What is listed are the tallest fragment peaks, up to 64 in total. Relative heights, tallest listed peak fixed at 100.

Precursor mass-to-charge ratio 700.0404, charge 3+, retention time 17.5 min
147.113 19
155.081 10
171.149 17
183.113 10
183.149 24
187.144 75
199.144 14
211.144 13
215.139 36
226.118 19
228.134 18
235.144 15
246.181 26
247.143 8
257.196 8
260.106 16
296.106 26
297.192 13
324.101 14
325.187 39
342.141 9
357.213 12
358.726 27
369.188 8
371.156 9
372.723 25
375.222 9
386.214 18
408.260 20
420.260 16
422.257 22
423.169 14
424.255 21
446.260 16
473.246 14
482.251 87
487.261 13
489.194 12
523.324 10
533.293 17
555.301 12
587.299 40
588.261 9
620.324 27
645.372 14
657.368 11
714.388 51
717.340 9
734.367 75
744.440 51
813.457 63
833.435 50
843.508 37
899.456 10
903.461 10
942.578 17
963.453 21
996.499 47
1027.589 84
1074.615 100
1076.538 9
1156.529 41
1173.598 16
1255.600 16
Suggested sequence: KKYPGAVVVC(cam)YVNSSAEVK
Confidence in the match: 0.99
Calculated mass: 2097.0929 Da; Precursor error: +3.1 ppm; Cleavages seen: 15 of 18; Protein match: Quinolinate synthase (nadA, A3DHX9); Residues: 103-121; Neutral mass: 2097.099 Da; Order not shown by the fragments: P4-A6
Fragment matches: y1 at 147.11, y2 at 246.18, y3 at 375.22, y4 at 446.26, y5 at 533.29, y6 at 620.32, y7 at 734.37, y8 at 833.44, y9 at 996.50, y10 at 1156.53, y11 at 1255.60, b2 at 257.20, b3 at 420.26, b6 at 645.37, b7 at 744.44, b7^2+ at 372.72, b8 at 843.51, b8^2+ at 422.26, b9 at 942.58, y3-H2O at 357.21, y7-NH3 at 717.34, PGA internal at 226.12, GAV internal at 228.13, PGAV internal at 325.19, VC(cam)Y internal at 423.17, PGAVV internal at 424.26, PGAVVV internal at 523.32

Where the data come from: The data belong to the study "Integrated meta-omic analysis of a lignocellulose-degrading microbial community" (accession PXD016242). Sample details: organism: SEM1b microbial consortium (Ruminiclostridium thermocellum, Coprothermobacter proteolyticus, Methanothermobacter thermautotrophicus and others); material: cells from culture; medium: spruce cellulose medium; time: 13 h. enzyme=trypsin. Run on Q Exactive, fragmented with HCD.